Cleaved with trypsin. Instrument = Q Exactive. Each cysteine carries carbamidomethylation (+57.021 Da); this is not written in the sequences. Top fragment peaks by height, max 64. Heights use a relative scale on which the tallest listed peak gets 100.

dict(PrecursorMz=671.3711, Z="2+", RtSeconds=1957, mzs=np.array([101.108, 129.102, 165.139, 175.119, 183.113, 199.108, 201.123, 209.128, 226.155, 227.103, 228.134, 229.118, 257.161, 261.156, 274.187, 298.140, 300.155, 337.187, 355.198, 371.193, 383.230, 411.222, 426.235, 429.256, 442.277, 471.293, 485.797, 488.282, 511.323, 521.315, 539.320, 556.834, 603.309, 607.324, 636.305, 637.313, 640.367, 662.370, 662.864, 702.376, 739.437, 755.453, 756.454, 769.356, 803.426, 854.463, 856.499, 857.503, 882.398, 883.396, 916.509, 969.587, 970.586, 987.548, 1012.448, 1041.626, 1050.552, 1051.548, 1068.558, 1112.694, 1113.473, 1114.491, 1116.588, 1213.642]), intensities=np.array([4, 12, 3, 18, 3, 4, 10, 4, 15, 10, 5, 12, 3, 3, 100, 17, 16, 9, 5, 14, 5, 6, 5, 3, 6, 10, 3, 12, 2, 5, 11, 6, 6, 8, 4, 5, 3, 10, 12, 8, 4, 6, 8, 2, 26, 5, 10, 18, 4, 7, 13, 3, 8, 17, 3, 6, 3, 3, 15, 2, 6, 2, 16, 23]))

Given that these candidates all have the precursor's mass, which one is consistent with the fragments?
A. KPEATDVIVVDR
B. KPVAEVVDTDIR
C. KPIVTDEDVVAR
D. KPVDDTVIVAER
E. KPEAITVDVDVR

E fits best. Matched ions (b and y): 12 for A, 5 for B, 5 for C, 5 for D and 19 for E.

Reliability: 99%
Fragment matches:
* 101.108 = a1
* 175.119 = y1
* 183.113 = TV-18 internal
* 199.108 = PE-28 internal
* 201.123 = TV internal
* 209.128 = b2-17
* 226.155 = b2
* 227.103 = PE internal
* 257.161 = y2-17
* 274.187 = y2
* 298.140 = PEA internal
* 337.187 = b3-18
* 355.198 = b3
* 411.222 = PEAI internal
* 426.235 = b4
* 488.282 = y4
* 511.323 = a5
* 539.320 = b5
* 603.309 = y5
* 607.324 = y11(2+)
* 640.367 = b6
* 662.370 = p-18(2+)
* 662.864 = p-17(2+)
* 702.376 = y6
* 739.437 = b7
* 803.426 = y7
* 854.463 = b8
* 916.509 = y8
* 987.548 = y9
* 1050.552 = b10-18
* 1051.548 = b10-18 13C
* 1068.558 = b10
* 1116.588 = y10
* 1213.642 = y11
Apparently also in the isolation window: DLAAITGQKPAVR, charge 2, m/z 670.39; its peaks: b2 229.118, b3 300.155, b4 371.193, y4 442.277, y7 755.453, y8 856.499, y9 969.587